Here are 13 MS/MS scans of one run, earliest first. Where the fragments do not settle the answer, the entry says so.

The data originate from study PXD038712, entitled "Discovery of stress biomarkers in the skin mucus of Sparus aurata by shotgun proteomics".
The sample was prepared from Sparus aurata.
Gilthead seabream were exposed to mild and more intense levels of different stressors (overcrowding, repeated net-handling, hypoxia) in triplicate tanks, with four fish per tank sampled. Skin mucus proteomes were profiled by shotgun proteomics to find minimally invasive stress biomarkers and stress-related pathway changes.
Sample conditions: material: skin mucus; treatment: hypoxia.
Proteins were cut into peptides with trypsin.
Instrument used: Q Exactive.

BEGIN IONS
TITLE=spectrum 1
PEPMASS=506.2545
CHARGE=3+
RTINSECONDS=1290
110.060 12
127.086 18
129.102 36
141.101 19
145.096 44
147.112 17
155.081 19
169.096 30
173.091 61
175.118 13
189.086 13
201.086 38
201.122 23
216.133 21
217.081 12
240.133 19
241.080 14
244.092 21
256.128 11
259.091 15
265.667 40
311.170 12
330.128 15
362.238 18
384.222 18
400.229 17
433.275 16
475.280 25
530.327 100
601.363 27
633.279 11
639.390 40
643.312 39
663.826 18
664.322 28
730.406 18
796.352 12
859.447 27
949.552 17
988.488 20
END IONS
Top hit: EER[Deamidated]IEELEEALR [40%]
Fragment ions:
y1: 175.118
b2-H2O: 241.080
b4-H2O^2: 256.128
b2: 259.091
y6: 730.406
y7: 859.447
y8: 988.488

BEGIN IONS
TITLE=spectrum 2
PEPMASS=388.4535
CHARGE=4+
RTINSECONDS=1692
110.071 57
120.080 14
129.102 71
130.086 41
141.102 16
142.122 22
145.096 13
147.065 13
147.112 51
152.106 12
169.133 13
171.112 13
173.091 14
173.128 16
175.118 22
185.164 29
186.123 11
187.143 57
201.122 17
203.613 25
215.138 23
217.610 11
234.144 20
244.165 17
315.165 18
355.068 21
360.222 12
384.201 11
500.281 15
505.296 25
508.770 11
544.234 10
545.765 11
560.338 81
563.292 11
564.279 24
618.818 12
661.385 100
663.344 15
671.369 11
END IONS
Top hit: PAQHTAEVGRELDK [60%]
Fragment ions:
imm H: 110.071
y1-H2O: 129.102
y1-NH3: 130.086
a2: 141.102
y1: 147.112
b4^2: 217.610
prec-NH3^4: 384.201
y9^2: 508.770
y11-H2O^2: 618.818

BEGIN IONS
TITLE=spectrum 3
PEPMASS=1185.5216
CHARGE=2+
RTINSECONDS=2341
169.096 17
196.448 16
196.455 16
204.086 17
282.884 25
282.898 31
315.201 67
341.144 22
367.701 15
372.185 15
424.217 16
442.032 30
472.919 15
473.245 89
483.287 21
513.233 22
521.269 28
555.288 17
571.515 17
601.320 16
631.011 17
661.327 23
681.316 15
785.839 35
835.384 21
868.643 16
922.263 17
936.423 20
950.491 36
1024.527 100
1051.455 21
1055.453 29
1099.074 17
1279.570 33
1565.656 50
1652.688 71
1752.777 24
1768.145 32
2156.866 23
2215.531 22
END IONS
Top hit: ATSPSSSVSGGGDLDDTSSSTPGSGR via the M+1 peak [90%]
Theoretical neutral mass: 2368.0262 Da | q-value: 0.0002 | Protein: Protein polybromo-1 (pbrm1l, A0A671VR53)
Fragment ions:
y5: 473.245
b6-H2O: 513.233
y7: 661.327
y9: 835.384
y10: 936.423
y11: 1051.455
y23^2: 1055.453
y13: 1279.570
y17: 1565.656
y18: 1652.688

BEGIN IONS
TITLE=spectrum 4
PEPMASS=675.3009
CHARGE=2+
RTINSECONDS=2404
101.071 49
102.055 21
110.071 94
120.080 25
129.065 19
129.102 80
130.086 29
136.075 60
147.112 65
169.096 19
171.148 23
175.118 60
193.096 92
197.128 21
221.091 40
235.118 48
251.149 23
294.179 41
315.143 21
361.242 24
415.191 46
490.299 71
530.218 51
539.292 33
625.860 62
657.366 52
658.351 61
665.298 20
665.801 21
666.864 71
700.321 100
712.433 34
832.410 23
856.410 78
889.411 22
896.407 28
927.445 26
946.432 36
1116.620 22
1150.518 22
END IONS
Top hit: GYDSAGVGIDGGN[Ammonia-loss]GK [65%]
Fragment ions:
y1-H2O: 129.102
y1-NH3: 130.086
imm Y: 136.075
y1: 147.112
a2: 193.096
b2: 221.091
y5: 415.191
y6: 530.218
y8: 700.321
y10: 856.410
y11: 927.445

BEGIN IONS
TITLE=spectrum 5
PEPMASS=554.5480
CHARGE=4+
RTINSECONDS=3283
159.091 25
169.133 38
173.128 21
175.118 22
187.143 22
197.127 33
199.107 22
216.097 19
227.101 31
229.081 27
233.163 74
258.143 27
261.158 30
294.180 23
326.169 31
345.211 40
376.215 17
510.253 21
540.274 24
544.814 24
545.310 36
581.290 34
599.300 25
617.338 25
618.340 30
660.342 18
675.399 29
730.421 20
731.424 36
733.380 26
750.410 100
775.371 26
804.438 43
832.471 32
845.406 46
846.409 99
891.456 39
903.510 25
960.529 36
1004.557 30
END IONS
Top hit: PVETTAPEATTLTVETTKPTK [90%]
Theoretical neutral mass: 2214.1631 Da | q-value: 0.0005 | Protein: VWFD domain-containing protein (A0A671UB16)
Fragment ions:
a2: 169.133
b2: 197.127
b3: 326.169
y3: 345.211
b5-H2O: 510.253
b6-H2O: 581.290
b6: 599.300
y6: 675.399
y7: 804.438
y8: 903.510
y9: 1004.557

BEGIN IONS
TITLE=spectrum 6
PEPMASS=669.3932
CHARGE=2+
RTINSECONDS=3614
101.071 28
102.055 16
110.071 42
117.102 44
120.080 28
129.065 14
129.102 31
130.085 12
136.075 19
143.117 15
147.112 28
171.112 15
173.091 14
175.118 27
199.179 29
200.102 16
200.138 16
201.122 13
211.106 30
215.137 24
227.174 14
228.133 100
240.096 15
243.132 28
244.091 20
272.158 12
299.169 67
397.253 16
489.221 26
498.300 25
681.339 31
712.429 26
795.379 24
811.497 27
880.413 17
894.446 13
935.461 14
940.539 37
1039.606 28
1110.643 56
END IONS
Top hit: VQAVEVTITHLK [99%]
Theoretical neutral mass: 1336.7715 Da | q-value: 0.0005 | Protein: Calcium regulated heat stable protein 1 (carhsp1, A0A671XST8)
Fragment ions:
imm Q: 101.071
imm E: 102.055
imm H: 110.071
y1-H2O: 129.102
y1-NH3: 130.085
int AV-CO: 143.117
y1: 147.112
int AV: 171.112
int QA: 200.102
a2: 200.138
int VT: 201.122
b2-NH3: 211.106
int TI: 215.137
b2: 228.133
b3: 299.169
y3: 397.253
y4: 498.300
y6: 712.429
y7: 811.497
y8: 940.539
y9: 1039.606
y10: 1110.643

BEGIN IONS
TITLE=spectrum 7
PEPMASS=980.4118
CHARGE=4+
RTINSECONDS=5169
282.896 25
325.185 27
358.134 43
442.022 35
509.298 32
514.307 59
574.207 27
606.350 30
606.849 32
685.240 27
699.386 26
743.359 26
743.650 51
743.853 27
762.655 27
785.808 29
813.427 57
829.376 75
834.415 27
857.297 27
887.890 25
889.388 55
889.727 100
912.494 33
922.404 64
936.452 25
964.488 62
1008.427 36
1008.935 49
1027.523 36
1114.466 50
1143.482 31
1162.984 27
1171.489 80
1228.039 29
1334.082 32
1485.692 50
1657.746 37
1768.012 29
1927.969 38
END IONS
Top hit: NDQDTWDYTNPNLGGPDGDADGN[Deamidated]GSNAEDVNANPNKR [85%]
Theoretical neutral mass: 3917.6233 Da | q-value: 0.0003 | Protein: Heterogeneous nuclear ribonucleoprotein L (HNRNPL, A0A671URG9)
Fragment ions:
int PNL: 325.185
b3: 358.134
y4: 514.307
b5: 574.207
y6: 699.386
y14^2: 743.359
y7: 813.427
y16^2: 829.376
b7-H2O: 857.297
y27^3: 889.388
y27^3+i: 889.727
y8: 912.494
y18^2: 922.404
y20^2: 1008.427
y20^2+i: 1008.935
y9: 1027.523
y22^2: 1114.466
y24-NH3^2: 1162.984
y24^2: 1171.489
y25^2: 1228.039
y14: 1485.692
y16: 1657.746

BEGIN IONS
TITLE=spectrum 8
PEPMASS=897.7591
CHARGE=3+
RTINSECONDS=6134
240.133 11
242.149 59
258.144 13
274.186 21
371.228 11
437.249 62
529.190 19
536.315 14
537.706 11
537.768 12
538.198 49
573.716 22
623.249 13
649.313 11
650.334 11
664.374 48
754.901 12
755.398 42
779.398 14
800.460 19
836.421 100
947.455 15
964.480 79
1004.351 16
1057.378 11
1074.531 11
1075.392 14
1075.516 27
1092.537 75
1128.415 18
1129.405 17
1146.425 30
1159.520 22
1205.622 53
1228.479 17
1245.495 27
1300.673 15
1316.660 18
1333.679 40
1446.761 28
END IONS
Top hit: TGSDNADN[Deamidated]GGNAAVLQLQQGDQVYVR [65%]; or TGSDN[Deamidated]ADNGGNAAVLQLQQGDQVYVR [15%]; or TGSDNADNGGN[Deamidated]AAVLQLQQGDQVYVR [10%]
Too few site-determining ions to place the modification firmly.
Protein: Complement C1q-like protein 4 (LOC115589661, A0A671VX03)
Fragment ions (top candidate):
int LQ: 242.149
y2: 274.186
y3: 437.249
b6-NH3: 529.190
y4: 536.315
y9-H2O^2: 537.768
y5: 664.374
y6: 779.398
y7: 836.421
y8-NH3: 947.455
y8: 964.480
b11: 1004.351
b12-H2O: 1057.378
y9-H2O: 1074.531
b12: 1075.392
y9-NH3: 1075.516
y9: 1092.537
b13-H2O: 1128.415
b13-NH3: 1129.405
b13: 1146.425
y10: 1205.622
b14: 1245.495
y11-NH3: 1316.660
y11: 1333.679
y12: 1446.761

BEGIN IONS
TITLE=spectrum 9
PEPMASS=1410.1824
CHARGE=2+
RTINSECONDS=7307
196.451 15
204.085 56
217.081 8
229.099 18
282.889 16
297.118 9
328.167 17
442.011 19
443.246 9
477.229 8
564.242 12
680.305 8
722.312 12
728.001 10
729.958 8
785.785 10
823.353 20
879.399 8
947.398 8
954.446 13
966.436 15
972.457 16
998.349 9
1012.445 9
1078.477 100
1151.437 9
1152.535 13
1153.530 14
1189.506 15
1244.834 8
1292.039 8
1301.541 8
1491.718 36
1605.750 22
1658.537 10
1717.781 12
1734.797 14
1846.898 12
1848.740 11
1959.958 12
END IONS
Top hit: EGQSQDTLLLQNPELSVSSDSLTDNK via the M+1 peak [90%]
Theoretical neutral mass: 2817.3516 Da | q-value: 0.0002 | Protein: Uncharacterized LOC115573344 (apol1, A0A671WG68)
Fragment ions:
b3-H2O: 297.118
int DTLL: 443.246
y4: 477.229
y8: 879.399
b9-H2O: 954.446
y9: 966.436
b9: 972.457
y11: 1152.535
y11+i: 1153.530
y14: 1491.718
y15: 1605.750
y17: 1846.898
y18: 1959.958

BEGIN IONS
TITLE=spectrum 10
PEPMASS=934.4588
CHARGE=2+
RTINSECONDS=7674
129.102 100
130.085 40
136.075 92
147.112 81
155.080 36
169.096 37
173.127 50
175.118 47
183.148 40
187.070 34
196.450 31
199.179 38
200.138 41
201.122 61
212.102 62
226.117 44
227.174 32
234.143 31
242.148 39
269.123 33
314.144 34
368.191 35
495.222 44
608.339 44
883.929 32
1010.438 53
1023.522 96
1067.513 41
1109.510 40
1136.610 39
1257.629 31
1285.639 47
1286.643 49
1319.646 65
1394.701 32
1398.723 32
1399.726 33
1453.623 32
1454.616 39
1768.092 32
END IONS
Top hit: AGEGGTEEIGNMIQGYIK via the M+1 peak [85%]
Theoretical neutral mass: 1865.8829 Da | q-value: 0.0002 | Protein: Kinesin family member 21A (KIF21A, A0A671UFZ9)
Fragment ions:
y1-H2O: 129.102
y1-NH3: 130.085
imm Y: 136.075
y1: 147.112
y5: 608.339
y9: 1023.522
y10: 1136.610
y12: 1394.701

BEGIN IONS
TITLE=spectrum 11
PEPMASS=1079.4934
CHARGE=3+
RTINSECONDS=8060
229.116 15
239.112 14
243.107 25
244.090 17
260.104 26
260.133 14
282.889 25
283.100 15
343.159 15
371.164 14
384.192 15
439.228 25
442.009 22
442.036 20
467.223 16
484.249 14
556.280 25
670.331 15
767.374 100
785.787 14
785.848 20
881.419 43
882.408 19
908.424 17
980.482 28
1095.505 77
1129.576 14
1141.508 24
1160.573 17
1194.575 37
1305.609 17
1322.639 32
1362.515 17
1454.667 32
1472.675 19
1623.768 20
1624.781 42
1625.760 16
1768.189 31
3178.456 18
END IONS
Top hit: AGNQLNNGWGDGGN[Deamidated]AWGLMQVDVNPNGGGHTK [60%]; or AGNQLNN[Deamidated]GWGDGGNAWGLMQVDVNPNGGGHTK [15%]; or AGNQLNNGWGDGGNAWGLMQ[Deamidated]VDVNPNGGGHTK [5%]; or AGNQLNNGWGDGGNAWGLMQVDVNPNGGGHTK via the M+1 peak [5%]
Fragment ions (top candidate):
int HT: 239.112
b3: 243.107
int GN[Deamidated]A: 244.090
int MQ: 260.104
int QVD: 343.159
b4: 371.164
y8^2: 384.192
b5-NH3: 467.223
b5: 484.249
y6: 556.280
y7: 670.331
y8: 767.374
y9: 881.419
y10: 980.482
y11: 1095.505
y23^2: 1141.508
y12: 1194.575
y13-NH3: 1305.609
y13: 1322.639
y16: 1623.768

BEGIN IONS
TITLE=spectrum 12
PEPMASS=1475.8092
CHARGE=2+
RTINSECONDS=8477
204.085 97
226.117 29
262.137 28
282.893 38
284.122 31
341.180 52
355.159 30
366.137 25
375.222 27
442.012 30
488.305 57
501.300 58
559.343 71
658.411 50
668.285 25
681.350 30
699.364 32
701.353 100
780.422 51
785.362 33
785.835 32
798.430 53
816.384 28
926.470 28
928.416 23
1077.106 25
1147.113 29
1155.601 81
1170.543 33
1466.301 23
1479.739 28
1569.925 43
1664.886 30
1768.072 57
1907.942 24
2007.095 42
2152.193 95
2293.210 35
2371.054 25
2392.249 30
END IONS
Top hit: GLTSPTAAVPSSPVDRGQVSAITVVALLDK via the M+1 peak [50%]
Fragment ions:
y2: 262.137
b4-H2O: 341.180
y3: 375.222
y4: 488.305
y5: 559.343
y6: 658.411
b8-H2O: 681.350
b8: 699.364
b9-H2O: 780.422
b9: 798.430
prec-H2O^2: 1466.301
y15: 1569.925
y21: 2152.193

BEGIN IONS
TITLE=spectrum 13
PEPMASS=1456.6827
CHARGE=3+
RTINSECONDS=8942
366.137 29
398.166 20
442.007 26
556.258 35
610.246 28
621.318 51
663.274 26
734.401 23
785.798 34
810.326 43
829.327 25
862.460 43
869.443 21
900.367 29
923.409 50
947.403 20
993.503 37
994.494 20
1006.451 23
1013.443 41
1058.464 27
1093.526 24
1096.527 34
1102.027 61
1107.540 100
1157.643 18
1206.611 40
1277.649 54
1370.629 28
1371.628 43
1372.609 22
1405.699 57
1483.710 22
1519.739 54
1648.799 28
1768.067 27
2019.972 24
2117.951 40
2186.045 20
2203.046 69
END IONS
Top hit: EADFFAELTQPANDWNMALPSELEQNGAAVNMQLTNSTAK via the M+1 peak [80%]
Fragment ions:
int PAND: 398.166
int PSELE: 556.258
b5: 610.246
y6: 621.318
b6-H2O: 663.274
y7: 734.401
b7: 810.326
y8: 862.460
b8: 923.409
y9: 993.503
b9-H2O: 1006.451
y21-NH3^2: 1093.526
y21^2: 1102.027
y10: 1107.540
y11: 1206.611
y12: 1277.649
y14: 1405.699
y15: 1519.739
y21-NH3: 2186.045
y21: 2203.046